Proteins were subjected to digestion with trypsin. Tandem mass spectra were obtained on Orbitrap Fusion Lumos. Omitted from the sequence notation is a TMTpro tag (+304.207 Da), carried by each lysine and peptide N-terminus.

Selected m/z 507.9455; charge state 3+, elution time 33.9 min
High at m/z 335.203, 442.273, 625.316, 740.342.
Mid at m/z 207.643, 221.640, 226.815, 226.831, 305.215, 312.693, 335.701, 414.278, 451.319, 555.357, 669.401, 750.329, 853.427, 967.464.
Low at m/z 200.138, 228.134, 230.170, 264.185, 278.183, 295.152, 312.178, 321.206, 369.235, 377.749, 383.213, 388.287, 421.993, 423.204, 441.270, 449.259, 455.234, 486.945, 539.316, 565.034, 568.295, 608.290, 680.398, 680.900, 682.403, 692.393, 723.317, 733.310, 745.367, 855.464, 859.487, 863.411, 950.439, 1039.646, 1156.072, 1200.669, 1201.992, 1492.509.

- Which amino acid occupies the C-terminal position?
  Residue: arginine (R).

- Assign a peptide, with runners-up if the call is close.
  * HLNIDGGQAHR, probability 0.99

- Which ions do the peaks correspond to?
  internal LN-CO 200.14; b1^2+ 221.64; internal LN 228.13; b2^2+ 278.18; y2-NH3 295.15; intact tag 305.22; y2 312.18; b3^2+ 335.20; y3 383.21; a1 414.28; b1 442.27; b5^2+ 449.26; b2 555.36; y5 568.30; y6-NH3 608.29; y6 625.32; b3 669.40; y7-NH3 723.32; y7 740.34; y8 853.43; y9-NH3 950.44; y9 967.46

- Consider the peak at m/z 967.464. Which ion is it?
  m/z 967.464 corresponds to y9, i.e. the last 9 residues (NIDGGQAHR), charge 1+.

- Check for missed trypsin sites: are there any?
  There are none.

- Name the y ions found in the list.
  y2, y3, y5, y6, y7, y8 and y9.

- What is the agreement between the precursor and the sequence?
  The deviation from the calculated m/z of 507.9450 is +0.9 ppm.